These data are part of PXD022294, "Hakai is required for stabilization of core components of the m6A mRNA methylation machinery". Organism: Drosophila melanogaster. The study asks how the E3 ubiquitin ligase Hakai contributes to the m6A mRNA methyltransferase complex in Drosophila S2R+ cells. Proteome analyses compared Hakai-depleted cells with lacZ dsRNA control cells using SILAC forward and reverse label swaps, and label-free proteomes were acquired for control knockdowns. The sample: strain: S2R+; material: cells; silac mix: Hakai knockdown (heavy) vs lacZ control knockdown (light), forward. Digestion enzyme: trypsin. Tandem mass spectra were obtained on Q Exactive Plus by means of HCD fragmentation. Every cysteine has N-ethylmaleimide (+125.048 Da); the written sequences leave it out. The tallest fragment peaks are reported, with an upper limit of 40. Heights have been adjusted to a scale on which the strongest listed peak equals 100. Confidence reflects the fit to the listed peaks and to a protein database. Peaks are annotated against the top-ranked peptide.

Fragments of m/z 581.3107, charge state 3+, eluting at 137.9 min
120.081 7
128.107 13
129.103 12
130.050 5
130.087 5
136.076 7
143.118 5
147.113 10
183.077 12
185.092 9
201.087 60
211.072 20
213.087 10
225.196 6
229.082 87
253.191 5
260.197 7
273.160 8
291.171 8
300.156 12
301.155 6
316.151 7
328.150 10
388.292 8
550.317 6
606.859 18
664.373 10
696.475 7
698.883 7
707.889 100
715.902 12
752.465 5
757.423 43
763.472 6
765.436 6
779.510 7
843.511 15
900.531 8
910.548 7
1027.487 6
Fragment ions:
| m/z | ion |
|---|---|
| 147.113 | y1 |
| 260.197 | y2 |
| 388.292 | y3 |
| 763.472 | y6 |
| 900.531 | y7 |
| 550.317 | y9++ |
| 606.859 | y10++ |
| 664.373 | y11++ |
| 707.889 | y12++ |
| 757.423 | y13++ |
| 229.082 | b2 |
| 328.150 | b3 |
| 129.103 | y1-H2O |
| 130.087 | y1-NH3 |
| 698.883 | y12-H2O++ |
| 211.072 | b2-H2O |
| 130.050 | a1 |
| 201.087 | a2 |
| 300.156 | a3 |
| 316.151 | internal SDL |
| 120.081 | immonium F |
Sequence: (ac)-DAVSDLAQHFLDKIK (prob. 75%) or other (prob. 25%)
Precursor neutral mass: 1740.910 Da